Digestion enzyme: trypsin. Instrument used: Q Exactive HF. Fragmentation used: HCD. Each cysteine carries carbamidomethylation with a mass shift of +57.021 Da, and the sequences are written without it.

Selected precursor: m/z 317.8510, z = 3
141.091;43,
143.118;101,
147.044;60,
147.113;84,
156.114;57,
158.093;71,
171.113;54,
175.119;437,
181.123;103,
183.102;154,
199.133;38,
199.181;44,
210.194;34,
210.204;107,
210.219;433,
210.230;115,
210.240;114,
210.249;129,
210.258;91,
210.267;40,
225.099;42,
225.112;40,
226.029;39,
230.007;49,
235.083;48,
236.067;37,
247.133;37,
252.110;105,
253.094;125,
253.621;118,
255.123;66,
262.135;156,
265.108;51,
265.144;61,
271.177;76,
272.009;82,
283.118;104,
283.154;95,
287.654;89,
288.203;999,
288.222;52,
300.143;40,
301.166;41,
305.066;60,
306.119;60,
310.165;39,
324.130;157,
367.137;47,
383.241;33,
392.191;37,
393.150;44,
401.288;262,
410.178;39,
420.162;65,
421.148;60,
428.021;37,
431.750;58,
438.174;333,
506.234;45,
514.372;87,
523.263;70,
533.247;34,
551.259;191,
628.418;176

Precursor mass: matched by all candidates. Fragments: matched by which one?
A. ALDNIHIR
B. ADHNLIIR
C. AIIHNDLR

Answer: B
Series b and y, matched ions: 2 for A, 9 for B and 2 for C.

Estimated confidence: 99%
Assignments:
y1-NH3	158.093
y1	175.119
internal-DH-CO	225.099
internal-HN	252.110
internal-DH	253.094
y2-NH3	271.177
y2	288.203
b3-H2O	306.119
b3	324.130
internal-DHN	367.137
y6 2+	383.241
y3	401.288
a4	410.178
b4-H2O	420.162
b4-NH3	421.148
y7-H2O 2+	431.750
b4	438.174
y4	514.372
a5	523.263
b5-H2O	533.247
b5	551.259
y5	628.418